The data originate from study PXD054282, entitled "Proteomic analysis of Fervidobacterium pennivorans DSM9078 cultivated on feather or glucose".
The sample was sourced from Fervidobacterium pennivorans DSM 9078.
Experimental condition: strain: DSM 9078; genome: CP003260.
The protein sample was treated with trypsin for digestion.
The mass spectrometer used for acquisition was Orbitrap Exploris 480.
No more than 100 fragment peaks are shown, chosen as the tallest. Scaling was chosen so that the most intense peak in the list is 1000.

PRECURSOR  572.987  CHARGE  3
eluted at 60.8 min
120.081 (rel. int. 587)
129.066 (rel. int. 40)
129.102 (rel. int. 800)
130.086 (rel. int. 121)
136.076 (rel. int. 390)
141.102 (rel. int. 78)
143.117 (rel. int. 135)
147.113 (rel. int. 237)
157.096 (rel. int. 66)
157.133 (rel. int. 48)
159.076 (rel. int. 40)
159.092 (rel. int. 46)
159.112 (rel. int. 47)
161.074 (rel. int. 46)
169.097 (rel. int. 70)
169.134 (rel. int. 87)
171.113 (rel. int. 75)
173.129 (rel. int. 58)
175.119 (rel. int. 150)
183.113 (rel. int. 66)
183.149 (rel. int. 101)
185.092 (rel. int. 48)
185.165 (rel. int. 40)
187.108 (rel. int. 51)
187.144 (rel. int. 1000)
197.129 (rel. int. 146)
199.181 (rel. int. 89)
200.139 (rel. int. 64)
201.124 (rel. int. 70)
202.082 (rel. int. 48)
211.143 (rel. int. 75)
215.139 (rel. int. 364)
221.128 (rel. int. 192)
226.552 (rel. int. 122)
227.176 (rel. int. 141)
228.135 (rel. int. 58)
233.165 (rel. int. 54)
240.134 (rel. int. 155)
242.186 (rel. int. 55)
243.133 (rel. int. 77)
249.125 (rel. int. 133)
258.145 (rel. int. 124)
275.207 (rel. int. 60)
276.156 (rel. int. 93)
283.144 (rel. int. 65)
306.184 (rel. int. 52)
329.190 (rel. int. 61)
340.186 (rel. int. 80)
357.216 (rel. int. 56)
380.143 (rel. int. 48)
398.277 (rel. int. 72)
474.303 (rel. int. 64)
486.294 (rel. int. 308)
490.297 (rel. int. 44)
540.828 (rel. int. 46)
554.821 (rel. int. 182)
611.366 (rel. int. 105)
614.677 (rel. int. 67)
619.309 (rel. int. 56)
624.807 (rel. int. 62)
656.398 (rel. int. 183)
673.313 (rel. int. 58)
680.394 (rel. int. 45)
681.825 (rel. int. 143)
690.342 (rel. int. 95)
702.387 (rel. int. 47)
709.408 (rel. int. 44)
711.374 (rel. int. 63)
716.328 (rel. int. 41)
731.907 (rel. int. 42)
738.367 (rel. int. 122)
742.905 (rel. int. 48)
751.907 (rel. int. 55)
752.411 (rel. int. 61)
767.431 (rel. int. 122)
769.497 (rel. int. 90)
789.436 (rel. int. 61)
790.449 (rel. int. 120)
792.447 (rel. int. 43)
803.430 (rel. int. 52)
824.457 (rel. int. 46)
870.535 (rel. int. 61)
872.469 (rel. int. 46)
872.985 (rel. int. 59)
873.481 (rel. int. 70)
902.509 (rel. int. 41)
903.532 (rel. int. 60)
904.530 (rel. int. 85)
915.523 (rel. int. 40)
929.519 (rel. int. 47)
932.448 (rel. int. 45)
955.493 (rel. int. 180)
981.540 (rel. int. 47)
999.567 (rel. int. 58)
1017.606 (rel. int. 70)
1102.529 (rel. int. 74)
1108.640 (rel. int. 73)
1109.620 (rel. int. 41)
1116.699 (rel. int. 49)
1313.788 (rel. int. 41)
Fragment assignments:
* 187.14 = a2
* 129.10 = y1-H2O
* 215.14 = b2
* 486.29 = y4
* 147.11 = y1
* 656.40 = y6
* 197.13 = b2-H2O
* 258.15 = y2-H2O
* 130.09 = y1-NH3
* 276.16 = y2
* 340.19 = PIE internal
* 752.41 = y13++ isotope
* 870.54 = y8
* 999.57 = y9
* 357.22 = EKV internal
* 751.91 = y13++
* 742.91 = y13-H2O++
Call: TIEKVM[Oxidation]ETLGLPIEK
Reliability: 99%
Modified residues: oxidation on M6
Elemental formula: C76H133N17O25S
Calculated monoisotopic mass: 1715.9379 Da
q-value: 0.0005
Protein match: 3-oxoacyl-(Acyl-carrier-protein) synthase III (Ferpe_0636, H9UB72)
Protein positions: 258-272
Precursor neutral mass: 1715.939 Da
Order taken from the database: T1-I2, E3-M6, T8-L9, G10-L11, P12-I13